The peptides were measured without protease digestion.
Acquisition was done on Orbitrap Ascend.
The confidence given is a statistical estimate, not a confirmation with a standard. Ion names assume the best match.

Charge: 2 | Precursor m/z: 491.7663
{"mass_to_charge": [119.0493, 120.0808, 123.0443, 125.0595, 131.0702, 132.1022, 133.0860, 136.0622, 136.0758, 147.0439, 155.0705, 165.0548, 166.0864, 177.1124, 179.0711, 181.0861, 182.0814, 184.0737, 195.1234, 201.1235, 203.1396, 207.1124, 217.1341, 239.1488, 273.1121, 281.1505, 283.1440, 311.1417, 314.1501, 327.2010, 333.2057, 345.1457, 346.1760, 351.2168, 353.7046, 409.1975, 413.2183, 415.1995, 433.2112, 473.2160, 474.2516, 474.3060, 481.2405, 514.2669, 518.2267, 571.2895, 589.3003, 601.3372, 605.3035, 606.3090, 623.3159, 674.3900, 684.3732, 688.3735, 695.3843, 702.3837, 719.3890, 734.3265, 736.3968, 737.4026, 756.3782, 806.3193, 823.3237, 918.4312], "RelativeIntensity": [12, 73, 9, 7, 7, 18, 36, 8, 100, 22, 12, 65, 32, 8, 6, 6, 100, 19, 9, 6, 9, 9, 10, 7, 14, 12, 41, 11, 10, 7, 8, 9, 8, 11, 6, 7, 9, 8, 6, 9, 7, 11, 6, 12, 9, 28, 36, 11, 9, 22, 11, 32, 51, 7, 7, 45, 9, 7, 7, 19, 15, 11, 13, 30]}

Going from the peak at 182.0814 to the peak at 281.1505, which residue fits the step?
gap=99.0691; residue=valine (V); residue mass=99.0684

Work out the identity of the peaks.
120.0808: imm. F | 136.0758: imm. Y | 182.0814: y1 | 281.1505: y2 | 346.1760: b3 | 415.1995: b4-H2O | 433.2112: b4 | 514.2669: b5-H2O | 571.2895: b6-H2O | 589.3003: b6 | 601.3372: internal PFSVGL | 674.3900: a7 | 684.3732: b7-H2O | 702.3837: b7

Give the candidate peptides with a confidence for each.
  TPFSVGLVY - firm, 99%